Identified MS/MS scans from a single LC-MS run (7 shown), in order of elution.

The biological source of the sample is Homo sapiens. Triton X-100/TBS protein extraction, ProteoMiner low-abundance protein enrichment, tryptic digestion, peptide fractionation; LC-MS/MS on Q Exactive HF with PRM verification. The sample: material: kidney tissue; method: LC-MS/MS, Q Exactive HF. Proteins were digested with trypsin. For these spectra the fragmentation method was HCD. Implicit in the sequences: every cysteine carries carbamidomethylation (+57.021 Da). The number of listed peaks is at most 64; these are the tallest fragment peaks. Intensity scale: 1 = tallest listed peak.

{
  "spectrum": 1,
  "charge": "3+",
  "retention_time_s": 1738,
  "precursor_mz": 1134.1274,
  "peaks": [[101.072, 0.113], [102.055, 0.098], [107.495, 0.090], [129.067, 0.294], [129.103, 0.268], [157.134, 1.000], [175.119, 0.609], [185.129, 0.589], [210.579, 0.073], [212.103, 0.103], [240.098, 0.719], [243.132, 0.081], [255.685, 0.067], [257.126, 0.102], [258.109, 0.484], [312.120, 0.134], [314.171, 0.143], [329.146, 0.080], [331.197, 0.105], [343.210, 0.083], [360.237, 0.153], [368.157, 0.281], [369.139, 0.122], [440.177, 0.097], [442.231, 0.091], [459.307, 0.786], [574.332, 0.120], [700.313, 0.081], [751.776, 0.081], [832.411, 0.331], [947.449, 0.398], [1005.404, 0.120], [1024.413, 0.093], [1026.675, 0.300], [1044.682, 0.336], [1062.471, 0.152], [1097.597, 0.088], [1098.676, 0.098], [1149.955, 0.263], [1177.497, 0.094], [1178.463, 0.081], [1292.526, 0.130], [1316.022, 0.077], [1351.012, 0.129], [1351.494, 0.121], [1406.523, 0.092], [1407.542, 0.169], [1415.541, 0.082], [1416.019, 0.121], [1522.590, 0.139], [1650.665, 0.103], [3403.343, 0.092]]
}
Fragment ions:
101.072  Imm-Q
102.055  Imm-E
157.134  a2
175.119  y1
185.129  b2
240.098  EQ-H2O internal
243.132  LE internal
257.126  QQ internal
258.109  EQ internal
314.171  b3
329.146  QEA internal
343.210  y3-NH3
360.237  y3
442.231  b4
459.307  y4
574.332  y5
832.411  y7
947.449  y8
1005.404  y17++
1062.471  y9
1149.955  y20++
1177.497  y10
1292.526  y11
1351.012  y24++
1406.523  y25-H2O++
1407.542  y12
1415.541  y25++
1522.590  y13
1650.665  y14
ID: ALEQQEAESDSSDTEEKDDDDDDEEDVGKR selected as M+1
Confidence: good

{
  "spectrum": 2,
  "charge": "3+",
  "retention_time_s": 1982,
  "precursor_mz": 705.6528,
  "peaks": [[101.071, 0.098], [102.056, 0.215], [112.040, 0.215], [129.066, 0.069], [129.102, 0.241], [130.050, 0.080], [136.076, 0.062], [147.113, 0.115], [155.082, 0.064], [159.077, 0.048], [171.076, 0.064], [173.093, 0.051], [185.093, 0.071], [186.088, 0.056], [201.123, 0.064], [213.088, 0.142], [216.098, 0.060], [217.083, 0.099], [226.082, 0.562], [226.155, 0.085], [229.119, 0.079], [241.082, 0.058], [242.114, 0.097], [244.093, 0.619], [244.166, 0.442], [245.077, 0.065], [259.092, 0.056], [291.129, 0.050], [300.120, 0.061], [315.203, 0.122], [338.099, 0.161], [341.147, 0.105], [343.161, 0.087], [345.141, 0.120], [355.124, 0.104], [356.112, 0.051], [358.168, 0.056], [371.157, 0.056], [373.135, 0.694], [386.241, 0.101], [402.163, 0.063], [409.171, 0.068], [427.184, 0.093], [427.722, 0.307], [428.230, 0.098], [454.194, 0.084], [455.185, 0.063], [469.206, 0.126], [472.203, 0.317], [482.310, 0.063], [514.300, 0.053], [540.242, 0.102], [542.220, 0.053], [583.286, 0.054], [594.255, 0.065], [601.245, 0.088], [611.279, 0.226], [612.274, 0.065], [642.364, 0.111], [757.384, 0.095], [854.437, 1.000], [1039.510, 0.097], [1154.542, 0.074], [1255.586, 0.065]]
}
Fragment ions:
101.071  Imm-Q
102.056  Imm-E
129.102  y1-H2O
147.113  y1
226.155  y2-H2O
244.166  y2
315.203  y3
341.147  QPD internal
343.161  NEV internal
386.241  y4
427.722  y8++
455.185  b4-H2O
469.206  QPDQ internal
472.203  NEVE internal
514.300  y5
540.242  PDQQA internal
611.279  PDQQAA internal
642.364  y6
757.384  y7
854.437  y8
1039.510  y10
ID: [Carbamyl]-SNEVETSATNGQPDQQAAPK
Confidence: good

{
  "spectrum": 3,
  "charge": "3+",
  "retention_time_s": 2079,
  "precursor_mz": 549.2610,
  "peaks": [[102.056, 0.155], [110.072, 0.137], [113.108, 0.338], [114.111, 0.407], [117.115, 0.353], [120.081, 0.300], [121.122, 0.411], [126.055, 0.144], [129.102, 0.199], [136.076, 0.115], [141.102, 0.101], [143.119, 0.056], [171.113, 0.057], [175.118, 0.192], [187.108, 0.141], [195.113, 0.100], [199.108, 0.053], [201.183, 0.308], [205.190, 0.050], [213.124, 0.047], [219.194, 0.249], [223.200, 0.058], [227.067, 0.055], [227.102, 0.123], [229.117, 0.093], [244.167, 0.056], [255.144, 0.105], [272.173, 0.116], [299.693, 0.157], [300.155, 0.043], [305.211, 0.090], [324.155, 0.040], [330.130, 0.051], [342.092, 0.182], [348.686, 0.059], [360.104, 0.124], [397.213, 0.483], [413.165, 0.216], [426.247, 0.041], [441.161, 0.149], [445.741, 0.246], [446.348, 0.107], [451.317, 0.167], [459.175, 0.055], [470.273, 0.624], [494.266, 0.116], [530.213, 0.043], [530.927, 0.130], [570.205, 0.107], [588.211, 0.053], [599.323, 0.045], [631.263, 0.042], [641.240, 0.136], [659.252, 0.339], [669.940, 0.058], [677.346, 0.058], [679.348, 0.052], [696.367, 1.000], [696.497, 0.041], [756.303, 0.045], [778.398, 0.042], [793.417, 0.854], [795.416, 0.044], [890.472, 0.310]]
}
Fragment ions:
102.056  a1
171.113  PT-CO internal
175.118  y1
195.113  PP internal
199.108  PT internal
227.067  b2-H2O
227.102  PE internal
229.117  VE internal
255.144  y2-NH3
272.173  y2
300.155  VEA internal
324.155  PPE internal
330.130  DDV internal
342.092  b3-H2O
348.686  y6++
360.104  b3
397.213  y7++
441.161  b4-H2O
445.741  y8++
459.175  b4
470.273  y4
494.266  y9++
570.205  b5-H2O
588.211  b5
599.323  y5
641.240  b6-H2O
659.252  b6
679.348  y6-NH3
696.367  y6
756.303  b7
793.417  y7
890.472  y8
ID: EDDVEAPPPPEPTPR
Confidence: firm

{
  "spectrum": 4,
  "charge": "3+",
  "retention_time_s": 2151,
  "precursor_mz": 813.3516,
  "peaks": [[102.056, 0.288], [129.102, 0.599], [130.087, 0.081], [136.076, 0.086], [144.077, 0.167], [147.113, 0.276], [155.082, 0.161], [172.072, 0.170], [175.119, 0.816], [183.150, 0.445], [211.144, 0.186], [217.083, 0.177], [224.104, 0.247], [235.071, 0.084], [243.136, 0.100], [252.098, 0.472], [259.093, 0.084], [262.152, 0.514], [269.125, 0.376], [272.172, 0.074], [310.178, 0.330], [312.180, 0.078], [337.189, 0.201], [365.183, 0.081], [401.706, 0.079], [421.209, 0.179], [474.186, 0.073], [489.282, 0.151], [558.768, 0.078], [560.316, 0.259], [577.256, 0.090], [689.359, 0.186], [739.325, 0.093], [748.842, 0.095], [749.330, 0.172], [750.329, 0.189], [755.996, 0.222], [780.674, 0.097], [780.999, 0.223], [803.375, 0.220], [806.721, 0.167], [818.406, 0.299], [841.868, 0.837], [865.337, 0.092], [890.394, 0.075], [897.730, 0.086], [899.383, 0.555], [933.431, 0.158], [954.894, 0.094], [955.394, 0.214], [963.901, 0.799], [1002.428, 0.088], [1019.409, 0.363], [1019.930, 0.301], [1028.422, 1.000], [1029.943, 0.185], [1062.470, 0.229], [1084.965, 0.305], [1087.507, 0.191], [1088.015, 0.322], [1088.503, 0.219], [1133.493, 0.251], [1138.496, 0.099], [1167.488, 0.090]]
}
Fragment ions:
102.056  Imm-E
136.076  Imm-Y
144.077  a2
155.082  GP internal
172.072  b2
175.119  y1
183.150  PL-CO internal
211.144  PL internal
243.136  LE internal
252.098  b3-NH3
259.093  EE internal
269.125  b3
365.183  b4-NH3
489.282  y4
560.316  y5
689.359  y6
748.842  y12++
755.996  y19+++
818.406  y7
841.868  y14++
899.383  y15++
933.431  y8
954.894  y16-H2O++
955.394  y16-NH3++
963.901  y16++
1019.409  y17-H2O++
1028.422  y17++
1062.470  y9
1084.965  y18++
1133.493  y19++
ID: NGPLEEDGERYDEDEEAAKDR selected as M+1
Confidence: good

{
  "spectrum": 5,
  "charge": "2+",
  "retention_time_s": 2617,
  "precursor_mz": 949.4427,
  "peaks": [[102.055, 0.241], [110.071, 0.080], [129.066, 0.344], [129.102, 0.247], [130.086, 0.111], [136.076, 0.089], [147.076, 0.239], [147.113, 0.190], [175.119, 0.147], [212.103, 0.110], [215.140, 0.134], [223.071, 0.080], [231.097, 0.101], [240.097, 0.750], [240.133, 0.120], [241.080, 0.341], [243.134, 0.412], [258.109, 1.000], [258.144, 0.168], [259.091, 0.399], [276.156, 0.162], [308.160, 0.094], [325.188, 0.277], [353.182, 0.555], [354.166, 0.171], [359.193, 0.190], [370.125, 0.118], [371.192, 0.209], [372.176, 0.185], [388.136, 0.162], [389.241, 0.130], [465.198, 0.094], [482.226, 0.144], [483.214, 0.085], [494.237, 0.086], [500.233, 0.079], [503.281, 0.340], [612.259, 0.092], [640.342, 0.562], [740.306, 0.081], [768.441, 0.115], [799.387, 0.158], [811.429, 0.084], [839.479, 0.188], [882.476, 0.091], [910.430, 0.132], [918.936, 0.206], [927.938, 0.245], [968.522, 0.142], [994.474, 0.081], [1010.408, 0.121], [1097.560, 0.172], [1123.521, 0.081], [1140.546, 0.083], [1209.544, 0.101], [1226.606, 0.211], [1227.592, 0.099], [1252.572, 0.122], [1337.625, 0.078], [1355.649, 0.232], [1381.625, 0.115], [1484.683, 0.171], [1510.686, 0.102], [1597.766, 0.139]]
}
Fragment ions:
102.055  Imm-E
110.071  Imm-H
129.102  y1-H2O
130.086  y1-NH3
147.113  y1
258.144  y2-H2O
276.156  y2
353.182  QLE-H2O internal
354.166  LEE-H2O internal
370.125  EEE-H2O internal
371.192  QLE internal
372.176  LEE internal
388.136  EEE internal
389.241  y3
494.237  HNLE internal
500.233  QLEE internal
503.281  y4
640.342  y5
768.441  y6
799.387  y13++
839.479  y7
968.522  y8
1097.560  y9
1226.606  y10
1337.625  y11-H2O
1355.649  y11
1484.683  y12
1597.766  y13
ID: [Carbamyl]-EQLEEEEEAKHNLEK
Confidence: firm

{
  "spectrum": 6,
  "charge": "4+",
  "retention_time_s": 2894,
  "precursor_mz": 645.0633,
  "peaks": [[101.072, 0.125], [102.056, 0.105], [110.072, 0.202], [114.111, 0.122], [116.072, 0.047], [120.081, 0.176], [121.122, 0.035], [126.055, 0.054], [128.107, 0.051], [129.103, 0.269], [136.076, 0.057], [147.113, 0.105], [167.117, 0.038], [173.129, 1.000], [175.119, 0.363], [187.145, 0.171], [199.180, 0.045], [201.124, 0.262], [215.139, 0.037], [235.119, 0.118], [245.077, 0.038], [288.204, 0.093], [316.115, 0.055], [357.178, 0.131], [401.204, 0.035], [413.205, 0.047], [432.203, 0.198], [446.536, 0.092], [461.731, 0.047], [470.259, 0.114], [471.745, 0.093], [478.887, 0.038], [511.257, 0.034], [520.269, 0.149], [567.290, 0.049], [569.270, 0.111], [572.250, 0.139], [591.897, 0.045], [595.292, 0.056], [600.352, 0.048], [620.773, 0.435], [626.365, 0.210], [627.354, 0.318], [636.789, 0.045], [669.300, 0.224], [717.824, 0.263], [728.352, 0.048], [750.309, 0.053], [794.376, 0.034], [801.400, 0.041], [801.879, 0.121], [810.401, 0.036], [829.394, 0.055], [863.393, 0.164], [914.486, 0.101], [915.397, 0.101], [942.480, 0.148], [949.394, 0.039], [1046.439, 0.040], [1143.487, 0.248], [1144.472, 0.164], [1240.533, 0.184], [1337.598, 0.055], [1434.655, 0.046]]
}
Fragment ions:
102.056  Imm-E
110.072  Imm-H
173.129  a2
175.119  y1
187.145  TI-CO internal
201.124  b2
215.139  TI internal
235.119  HP internal
357.178  IEN internal
432.203  y3
446.536  y11+++
478.887  y12+++
569.270  y4
572.250  y9++
620.773  y10++
669.300  y11++
717.824  y12++
915.397  y7
1046.439  y8
1143.487  y9
1240.533  y10
1337.598  y11
1434.655  y12
ID: TVTIENHPHLPPPPMCSVHPCR selected as M+1
Confidence: good

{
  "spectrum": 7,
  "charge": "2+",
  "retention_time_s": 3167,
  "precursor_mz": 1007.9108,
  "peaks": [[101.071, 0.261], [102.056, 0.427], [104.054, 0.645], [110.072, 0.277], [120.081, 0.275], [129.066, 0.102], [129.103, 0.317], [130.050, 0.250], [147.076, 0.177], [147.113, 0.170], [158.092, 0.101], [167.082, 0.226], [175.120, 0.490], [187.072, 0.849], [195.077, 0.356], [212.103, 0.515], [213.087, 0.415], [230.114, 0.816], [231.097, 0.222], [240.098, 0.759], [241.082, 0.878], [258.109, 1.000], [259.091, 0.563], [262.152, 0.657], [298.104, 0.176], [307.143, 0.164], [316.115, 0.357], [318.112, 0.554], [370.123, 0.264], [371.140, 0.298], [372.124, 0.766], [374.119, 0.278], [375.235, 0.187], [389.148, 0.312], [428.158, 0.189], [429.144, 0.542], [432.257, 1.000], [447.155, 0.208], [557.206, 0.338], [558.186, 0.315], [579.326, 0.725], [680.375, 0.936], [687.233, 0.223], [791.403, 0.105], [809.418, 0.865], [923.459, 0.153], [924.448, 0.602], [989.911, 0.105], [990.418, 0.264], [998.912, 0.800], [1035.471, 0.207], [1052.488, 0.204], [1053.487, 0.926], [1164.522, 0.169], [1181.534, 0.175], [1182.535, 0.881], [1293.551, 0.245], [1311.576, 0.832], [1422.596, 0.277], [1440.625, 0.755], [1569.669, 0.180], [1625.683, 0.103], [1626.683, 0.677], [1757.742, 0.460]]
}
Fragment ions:
101.071  a1
102.056  Imm-E
104.054  Imm-M
120.081  Imm-F
158.092  y1-NH3
175.120  y1
187.072  GE internal
213.087  ET-H2O internal
230.114  a2
231.097  ET internal
240.098  b2-H2O
241.082  b2-NH3
258.109  b2
262.152  y2
298.104  GEE-H2O internal
316.115  GEE internal
318.112  EMG internal
371.140  b3-H2O
372.124  b3-NH3
374.119  EEN[Deamidated] internal
375.235  y3
389.148  b3
428.158  b4-H2O
429.144  b4-NH3
432.257  y4
447.155  EMGE internal
557.206  b5-H2O
558.186  b5-NH3
579.326  y5
680.375  y6
687.233  b6-NH3
791.403  y7-H2O
809.418  y7
924.448  y8
998.912  p-H2O++
1035.471  y9-H2O
1053.487  y9
1164.522  y10-H2O
1182.535  y10
1293.551  y11-H2O
1311.576  y11
1422.596  y12-H2O
1440.625  y12
1569.669  y13
1626.683  y14
1757.742  y15
ID: QEMGEEEEEN[Deamidated]ETFGLSR
Confidence: firm